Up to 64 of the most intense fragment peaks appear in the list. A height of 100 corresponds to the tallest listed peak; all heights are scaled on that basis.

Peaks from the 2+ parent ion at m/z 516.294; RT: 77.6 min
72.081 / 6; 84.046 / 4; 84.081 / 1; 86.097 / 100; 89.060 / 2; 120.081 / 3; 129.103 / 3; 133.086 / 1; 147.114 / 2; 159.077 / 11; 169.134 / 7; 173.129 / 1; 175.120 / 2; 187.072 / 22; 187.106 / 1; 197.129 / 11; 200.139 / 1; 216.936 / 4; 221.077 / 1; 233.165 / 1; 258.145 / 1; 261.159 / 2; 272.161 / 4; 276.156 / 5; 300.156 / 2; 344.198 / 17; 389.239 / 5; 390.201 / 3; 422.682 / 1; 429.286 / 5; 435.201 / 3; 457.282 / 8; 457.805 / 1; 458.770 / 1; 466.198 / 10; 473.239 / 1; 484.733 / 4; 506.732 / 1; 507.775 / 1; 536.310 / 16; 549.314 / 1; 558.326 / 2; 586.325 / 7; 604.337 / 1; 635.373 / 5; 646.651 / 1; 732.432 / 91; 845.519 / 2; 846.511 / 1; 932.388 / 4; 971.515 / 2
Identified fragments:
| m/z | ion |
|---|---|
| 147.114 | y1 +K |
| 276.156 | y2 +E |
| 389.239 | y3 +L |
| 536.310 | y4 +F |
| 635.373 | y5 +V |
| 732.432 | y6 +P |
| 845.519 | y7 +I |
| 187.072 | b2 +DA |
| 300.156 | b3 +I |
| 129.103 | y1-18 |
| 258.145 | y2-18 |
| 159.077 | a2 |
| 272.161 | a3 |
| 507.775 | p-17^2+ |
| 169.134 | int(PV-28) |
| 197.129 | int(PV) |
| 233.165 | int(FL-28) |
| 261.159 | int(FL) |
| 344.198 | int(PVF) |
| 390.201 | int(FLE) |
| 457.282 | int(IPVF) |
| 586.325 | int(PVFLE) |
| 72.081 | Imm-V |
| 84.046 | Imm-E-18 |
| 84.081 | Imm-K-17 |
| 86.097 | Imm-L/I |
| 120.081 | Imm-F |
Proposed peptide: DAIPVFLEK (confidence 0.99)
Mods: none
Elemental formula: C49H78N10O14
Calculated mass: 1030.5699 Da
Bonds covered: 7 of 8
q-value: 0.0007
Measured neutral mass: 1030.573 Da
Residues whose order the peaks leave open: D1-A2

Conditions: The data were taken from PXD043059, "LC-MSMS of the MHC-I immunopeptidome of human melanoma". Taxonomy: Homo sapiens. Sample details: extract: MHC class I immunoprecipitated peptides. The workflow contained no protease digestion step. Measured on orbitrap.